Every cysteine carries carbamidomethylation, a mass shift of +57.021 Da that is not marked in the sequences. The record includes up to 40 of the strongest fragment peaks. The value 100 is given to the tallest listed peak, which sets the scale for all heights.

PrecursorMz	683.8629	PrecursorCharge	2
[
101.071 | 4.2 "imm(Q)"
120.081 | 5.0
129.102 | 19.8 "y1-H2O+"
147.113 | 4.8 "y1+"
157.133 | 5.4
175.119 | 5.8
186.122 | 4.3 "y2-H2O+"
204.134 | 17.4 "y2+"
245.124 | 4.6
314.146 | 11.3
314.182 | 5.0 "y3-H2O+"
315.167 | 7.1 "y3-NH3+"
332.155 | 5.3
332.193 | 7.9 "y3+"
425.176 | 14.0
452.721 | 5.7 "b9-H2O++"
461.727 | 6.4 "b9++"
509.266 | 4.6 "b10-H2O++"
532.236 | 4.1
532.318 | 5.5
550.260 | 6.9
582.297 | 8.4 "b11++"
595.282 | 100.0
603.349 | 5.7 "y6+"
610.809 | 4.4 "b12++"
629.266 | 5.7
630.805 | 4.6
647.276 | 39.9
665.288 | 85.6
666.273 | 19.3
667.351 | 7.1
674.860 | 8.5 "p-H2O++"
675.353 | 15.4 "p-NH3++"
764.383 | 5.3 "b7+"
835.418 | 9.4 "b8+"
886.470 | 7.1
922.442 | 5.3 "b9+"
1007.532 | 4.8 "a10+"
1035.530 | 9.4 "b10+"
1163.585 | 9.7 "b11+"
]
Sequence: GRHEGQVASLQGK (confident, 99%)
Mods: none
Chemical formula: C56H95N21O19
Calculated monoisotopic mass: 1365.7113 Da
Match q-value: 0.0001
Residues the ladder does not order: G1-V7

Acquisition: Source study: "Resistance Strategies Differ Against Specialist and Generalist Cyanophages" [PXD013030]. The protease here was trypsin. The spectra come from Q Exactive, and fragmentation was by HCD.